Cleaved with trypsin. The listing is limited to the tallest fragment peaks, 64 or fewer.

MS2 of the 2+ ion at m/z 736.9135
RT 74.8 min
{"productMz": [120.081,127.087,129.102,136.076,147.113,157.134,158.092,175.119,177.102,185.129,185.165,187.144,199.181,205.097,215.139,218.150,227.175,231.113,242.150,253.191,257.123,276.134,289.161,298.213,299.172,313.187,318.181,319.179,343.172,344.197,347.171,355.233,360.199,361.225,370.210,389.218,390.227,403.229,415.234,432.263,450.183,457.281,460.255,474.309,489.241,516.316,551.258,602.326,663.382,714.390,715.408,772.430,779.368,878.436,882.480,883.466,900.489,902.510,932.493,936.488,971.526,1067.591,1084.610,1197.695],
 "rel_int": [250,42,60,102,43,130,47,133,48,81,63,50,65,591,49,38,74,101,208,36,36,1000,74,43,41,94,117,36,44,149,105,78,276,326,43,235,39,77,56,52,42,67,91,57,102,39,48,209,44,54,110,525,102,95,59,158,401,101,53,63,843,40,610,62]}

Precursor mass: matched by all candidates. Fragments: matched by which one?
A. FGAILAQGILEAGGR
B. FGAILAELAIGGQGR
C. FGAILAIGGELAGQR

FGAILAQGILEAGGR, choice A.

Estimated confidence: 0.99
Marked peaks: 175.119: y1; 289.161: y3; 360.199: y4; 489.241: y5; 602.326: y6; 715.408: y7; 772.430: y8; 900.489: y9; 971.526: y10; 1084.610: y11; 1197.695: y12; 663.382: y14^2+; 205.097: b2; 276.134: b3; 389.218: b4; 158.092: y1-NH3; 343.172: y4-NH3; 882.480: y9-H2O; 883.466: y9-NH3; 1067.591: y11-NH3; 177.102: a2; 361.225: a4; 157.134: internal-AI-CO; 185.129: internal-AI; 199.181: internal-IL-CO; 227.175: internal-IL; 242.150: internal-GAI; 257.123: internal-AQG; 298.213: internal-AIL; 299.172: internal-QGI; 313.187: internal-LAQ; 355.233: internal-GAIL; 370.210: internal-LAQG; 120.081: imm(F)
Another precursor seems to contribute: LGEHNIDVLEGNEQFINAAK/3 at m/z 737.71, with 147.113: y1; 218.150: y2; 403.229: y4; 516.316: y5; 551.258: b5; 779.368: b7; 878.436: b8